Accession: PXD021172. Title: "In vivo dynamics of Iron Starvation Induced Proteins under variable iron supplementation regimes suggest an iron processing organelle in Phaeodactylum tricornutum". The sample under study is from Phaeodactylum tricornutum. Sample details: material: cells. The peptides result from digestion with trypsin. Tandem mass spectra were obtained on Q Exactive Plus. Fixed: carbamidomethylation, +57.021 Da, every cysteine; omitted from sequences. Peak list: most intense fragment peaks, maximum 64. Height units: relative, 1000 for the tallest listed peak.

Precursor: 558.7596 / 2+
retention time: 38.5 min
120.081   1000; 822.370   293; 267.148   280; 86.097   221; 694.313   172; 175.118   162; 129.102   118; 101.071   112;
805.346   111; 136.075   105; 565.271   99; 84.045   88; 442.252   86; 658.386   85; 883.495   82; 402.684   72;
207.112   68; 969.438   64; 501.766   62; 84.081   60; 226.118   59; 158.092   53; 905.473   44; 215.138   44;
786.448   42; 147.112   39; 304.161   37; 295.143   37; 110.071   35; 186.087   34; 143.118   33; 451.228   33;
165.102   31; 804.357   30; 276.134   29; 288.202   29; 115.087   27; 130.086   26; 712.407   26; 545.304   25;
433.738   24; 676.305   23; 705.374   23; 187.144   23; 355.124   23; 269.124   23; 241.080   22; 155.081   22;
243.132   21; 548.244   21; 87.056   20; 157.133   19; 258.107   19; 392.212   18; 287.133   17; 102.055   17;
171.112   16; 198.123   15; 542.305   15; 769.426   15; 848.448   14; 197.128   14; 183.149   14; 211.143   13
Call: FFQENFER
Certainty: confident
Runners-up: none
Molecular formula: C52H69N13O15; Calculated mass: 1115.5036 Da; Explained intensity: 62%; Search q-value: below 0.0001; Protein match: Aminopeptidase (PHATRDRAFT_29758, B7G824); Species: Phaeodactylum tricornutum; Measured neutral mass: 1115.505 Da; Residues the ladder does not order: none
Peak labels:
120.081   1000 immonium F; 822.370   293 y6; 267.148   280 a2; 86.097   221 ?; 694.313   172 y5; 175.118   162 y1; 129.102   118 ?; 101.071   112 immonium Q;
805.346   111 y6-NH3; 136.075   105 ?; 565.271   99 y4; 84.045   88 immonium E-H2O; 442.252   86 ?; 658.386   85 ?; 883.495   82 ?; 402.684   72 y6-H2O^2;
207.112   68 ?; 969.438   64 y7; 501.766   62 ?; 84.081   60 ?; 226.118   59 ?; 158.092   53 y1-NH3; 905.473   44 ?; 215.138   44 ?;
786.448   42 ?; 147.112   39 ?; 304.161   37 y2; 295.143   37 b2; 110.071   35 ?; 186.087   34 ?; 143.118   33 ?; 451.228   33 y3;
165.102   31 ?; 804.357   30 y6-H2O; 276.134   29 int. FQ; 288.202   29 ?; 115.087   27 ?; 130.086   26 ?; 712.407   26 ?; 545.304   25 ?;
433.738   24 ?; 676.305   23 y5-H2O; 705.374   23 ?; 187.144   23 ?; 355.124   23 ?; 269.124   23 ?; 241.080   22 ?; 155.081   22 ?;
243.132   21 ?; 548.244   21 y4-NH3; 87.056   20 immonium N; 157.133   19 ?; 258.107   19 int. QE; 392.212   18 ?; 287.133   17 y2-NH3; 102.055   17 immonium E;
171.112   16 ?; 198.123   15 ?; 542.305   15 ?; 769.426   15 ?; 848.448   14 ?; 197.128   14 ?; 183.149   14 ?; 211.143   13 ?